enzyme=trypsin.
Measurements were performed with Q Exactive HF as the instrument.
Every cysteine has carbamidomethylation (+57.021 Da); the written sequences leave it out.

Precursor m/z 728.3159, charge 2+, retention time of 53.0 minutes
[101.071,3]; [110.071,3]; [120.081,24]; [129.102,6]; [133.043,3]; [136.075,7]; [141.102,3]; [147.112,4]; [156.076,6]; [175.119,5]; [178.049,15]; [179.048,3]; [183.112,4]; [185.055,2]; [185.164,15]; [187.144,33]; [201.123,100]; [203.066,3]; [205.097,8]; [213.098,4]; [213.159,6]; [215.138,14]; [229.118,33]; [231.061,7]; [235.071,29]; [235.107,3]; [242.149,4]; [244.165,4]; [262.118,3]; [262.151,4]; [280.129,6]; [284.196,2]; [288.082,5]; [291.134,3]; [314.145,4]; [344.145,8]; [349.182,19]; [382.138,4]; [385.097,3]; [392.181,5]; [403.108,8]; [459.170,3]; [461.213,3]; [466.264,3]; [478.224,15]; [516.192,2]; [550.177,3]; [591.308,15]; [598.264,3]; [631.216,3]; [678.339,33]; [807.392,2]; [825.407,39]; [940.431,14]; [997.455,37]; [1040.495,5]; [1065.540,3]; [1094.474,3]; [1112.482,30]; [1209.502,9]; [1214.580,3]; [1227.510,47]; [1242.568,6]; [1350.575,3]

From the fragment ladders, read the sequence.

The neutral mass calculated from the precursor m/z 728.3159 and charge 2+ is 1454.617 Da.

y fragments, read from the C-terminus, starting with one water and one proton (19.018):
y1 175.119: +156.101 = R
y2 262.151: +87.032 = S
y3 349.182: +87.031 = S
y4 478.224: +129.042 = E
y5 591.308: +113.084 = L/I
y6 678.339: +87.031 = S
y7 825.407: +147.068 = F
y8 940.431: +115.024 = D
y9 997.455: +57.024 = G
y10 1112.482: +115.027 = D
y11 1227.510: +115.028 = D
From the end of the y ladder to the whole peptide (MH+): 228.11 = perhaps D + L/I, or E + V (order unknown)

The b series goes from the N-terminus, and its starting value is a proton (1.007):
b2 229.118: +228.111 = perhaps D + L/I, or E + V, or M + P (order unknown)
b3 344.145: +115.027 = D
b4 459.170: +115.025 = D
b5 516.192: +57.022 = G
b6 631.216: +115.024 = D

Result: [228.111]DDGDFSLESSR, incomplete where a mass is shown. I and L are not distinguished.

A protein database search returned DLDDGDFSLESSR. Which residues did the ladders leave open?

DL weighs 228.111, for the gap of 228.111.
Peptide mass: 1454.616 Da (calculated).

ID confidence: 99%
Peak annotations: 175.12 -> y1, 262.15 -> y2, 349.18 -> y3, 478.22 -> y4, 591.31 -> y5, 678.34 -> y6, 825.41 -> y7, 940.43 -> y8, 997.46 -> y9, 1112.48 -> y10, 1227.51 -> y11, 229.12 -> b2, 344.15 -> b3, 459.17 -> b4, 516.19 -> b5, 631.22 -> b6, 807.39 -> y7-H2O, 1094.47 -> y10-H2O, 1209.50 -> y11-H2O, 201.12 -> a2, 203.07 -> DD-CO internal, 231.06 -> DD internal, 235.11 -> FS internal, 288.08 -> DDG internal, 403.11 -> DDGD internal, 120.08 -> F immonium